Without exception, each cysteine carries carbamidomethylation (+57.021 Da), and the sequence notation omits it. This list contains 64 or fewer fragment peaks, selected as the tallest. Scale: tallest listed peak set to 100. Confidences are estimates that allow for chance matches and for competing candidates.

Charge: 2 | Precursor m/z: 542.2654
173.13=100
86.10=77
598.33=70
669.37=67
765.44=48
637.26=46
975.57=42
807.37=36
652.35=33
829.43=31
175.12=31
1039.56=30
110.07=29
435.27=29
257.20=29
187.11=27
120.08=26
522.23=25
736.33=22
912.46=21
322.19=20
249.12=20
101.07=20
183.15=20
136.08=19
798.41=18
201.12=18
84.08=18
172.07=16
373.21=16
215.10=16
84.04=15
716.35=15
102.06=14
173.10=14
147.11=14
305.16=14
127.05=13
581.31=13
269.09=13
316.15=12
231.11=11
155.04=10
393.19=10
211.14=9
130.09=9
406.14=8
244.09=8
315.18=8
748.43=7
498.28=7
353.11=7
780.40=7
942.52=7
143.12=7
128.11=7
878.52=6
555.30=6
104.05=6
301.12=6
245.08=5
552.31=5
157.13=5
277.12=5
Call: GNNEAYIFR
How sure: 99%
Mass error: +1.6 ppm
Bond coverage: 7 of 8
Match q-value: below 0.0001
Neutral mass: 1082.516 Da
Ions assigned: immonium E-H2O (84.04), immonium L/I (86.10), immonium E (102.06), immonium F (120.08), immonium Y (136.08), b2-NH3+ (155.04), b2+ (172.07), y1+ (175.12), b3-NH3+ (269.09), y2-NH3+ (305.16), y2+ (322.19), y3+ (435.27), y4-NH3+ (581.31), y4+ (598.33), y5-NH3+ (652.35), y5+ (669.37), y6-H2O+ (780.40), y6+ (798.41), y7+ (912.46)
Another precursor seems to contribute: EFAVDESMR/2 at m/z 542.24, with b2+ (277.12), y3+ (393.19), y4+ (522.23), y5+ (637.26), y6+ (736.33), y7+ (807.37)

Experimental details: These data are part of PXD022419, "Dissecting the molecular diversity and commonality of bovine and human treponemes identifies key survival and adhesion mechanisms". Protein cleavage by trypsin. The spectra were recorded on Q Exactive.